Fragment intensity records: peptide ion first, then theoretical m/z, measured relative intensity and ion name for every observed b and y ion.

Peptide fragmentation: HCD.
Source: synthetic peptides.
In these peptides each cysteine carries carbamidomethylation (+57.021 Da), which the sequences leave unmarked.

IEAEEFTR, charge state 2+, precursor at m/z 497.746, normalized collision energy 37
BEGIN PEAKS
175.119 220 [y1]
243.134 390 [b2]
276.167 80 [y2]
314.171 30 [b3]
423.235 240 [y3]
552.278 310 [y4]
681.320 180 [y5]
752.357 999 [y6]
881.400 440 [y7]
END PEAKS

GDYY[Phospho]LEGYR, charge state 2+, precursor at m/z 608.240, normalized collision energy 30
BEGIN PEAKS
173.056 70 [b2]
175.119 190 [y1]
336.119 170 [b3]
338.182 80 [y2]
395.204 619 [y3]
522.215 589 [y7++]
524.246 569 [y4]
579.149 170 [b4]
579.729 10 [y8++]
637.330 999 [y5]
692.233 30 [b5]
880.360 829 [y6]
1043.423 200 [y7]
END PEAKS

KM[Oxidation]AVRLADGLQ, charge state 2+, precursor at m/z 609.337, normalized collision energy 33
BEGIN PEAKS
147.076 999 [y1]
260.160 140 [y2]
276.138 30 [b2]
317.182 20 [y3]
393.736 10 [b7++]
432.209 10 [y4]
451.250 90 [b8++]
479.761 90 [b9++]
536.303 160 [b10++]
602.344 20 [b5]
772.431 30 [y7]
786.465 20 [b7]
871.500 30 [y8]
901.492 40 [b8]
942.537 160 [y9]
1071.598 120 [b10]
1089.572 70 [y10]
END PEAKS

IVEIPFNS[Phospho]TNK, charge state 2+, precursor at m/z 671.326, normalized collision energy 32
BEGIN PEAKS
147.113 120 [y1]
213.160 889 [b2]
342.202 999 [b3]
444.187 140 [y7++]
887.366 979 [y7]
1000.450 110 [y8]
1129.493 110 [y9]
END PEAKS

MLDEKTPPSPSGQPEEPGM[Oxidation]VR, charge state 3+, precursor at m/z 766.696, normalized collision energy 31
BEGIN PEAKS
175.119 100 [y1]
245.132 170 [b2]
274.187 30 [y2]
288.152 70 [y5++]
360.159 100 [b3]
408.202 20 [b7++]
456.728 50 [b8++]
465.721 509 [y8++]
478.244 30 [y4]
489.201 100 [b4]
558.261 30 [y10++]
575.297 509 [y5]
617.296 90 [b5]
650.304 70 [y12++]
704.340 240 [y6]
718.344 290 [b6]
733.353 30 [b14++]
742.346 30 [y14++]
790.872 240 [y15++]
815.397 40 [b7]
833.382 160 [y7]
930.435 999 [y8]
939.433 20 [b18++]
969.965 20 [y18++]
999.482 190 [b9]
1027.478 40 [y19++]
1058.494 30 [y9]
1096.534 30 [b10]
1115.515 40 [y10]
1183.566 20 [b11]
1202.547 30 [y11]
1240.588 40 [b12]
1368.646 120 [b13]
END PEAKS

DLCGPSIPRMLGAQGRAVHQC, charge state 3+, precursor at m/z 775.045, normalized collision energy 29
BEGIN PEAKS
179.048 330 [y1]
229.118 230 [b2]
307.107 140 [y2]
389.149 150 [b3]
444.166 70 [y3]
446.170 40 [b4]
542.259 20 [y10++]
742.372 20 [y13++]
790.898 310 [y14++]
827.394 40 [y7]
847.440 70 [y15++]
855.432 30 [b16++]
890.957 70 [y16++]
939.483 519 [y17++]
940.485 260 [b18++]
967.994 999 [y18++]
1009.015 440 [b19++]
1048.009 430 [y19++]
1073.044 50 [b20++]
1083.511 30 [y10]
END PEAKS

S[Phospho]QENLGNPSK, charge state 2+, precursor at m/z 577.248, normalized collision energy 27
BEGIN PEAKS
147.113 90 [y1]
234.145 70 [y2]
296.064 90 [b2]
331.198 749 [y3]
425.107 60 [b3]
429.719 30 [y8++]
445.241 180 [y4]
493.749 40 [y9++]
502.262 869 [y5]
539.150 40 [b4]
615.346 310 [y6]
652.234 110 [b5]
729.389 999 [y7]
823.298 20 [b7]
858.432 659 [y8]
986.490 20 [y9]
END PEAKS

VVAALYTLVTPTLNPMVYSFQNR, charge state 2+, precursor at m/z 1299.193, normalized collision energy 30
BEGIN PEAKS
175.119 40 [y1]
199.144 40 [b2]
270.181 120 [b3]
289.162 20 [y2]
341.218 210 [b4]
417.220 50 [y3]
454.302 220 [b5]
564.289 60 [y4]
617.366 130 [b6]
651.321 120 [y5]
718.413 170 [b7]
831.497 200 [b8]
913.453 50 [y7]
930.566 60 [b9]
1031.614 50 [b10]
1141.546 320 [y9]
1255.589 200 [y10]
1368.673 50 [y11]
1469.721 20 [y12]
1566.773 999 [y13]
1667.821 470 [y14]
1766.889 210 [y15]
1879.974 40 [y16]
1981.021 30 [y17]
END PEAKS

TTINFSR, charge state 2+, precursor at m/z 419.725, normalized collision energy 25
BEGIN PEAKS
203.103 330 [b2]
262.151 50 [y2]
318.677 70 [y5++]
369.201 30 [y6++]
409.219 140 [y3]
523.262 689 [y4]
636.346 999 [y5]
737.394 130 [y6]
END PEAKS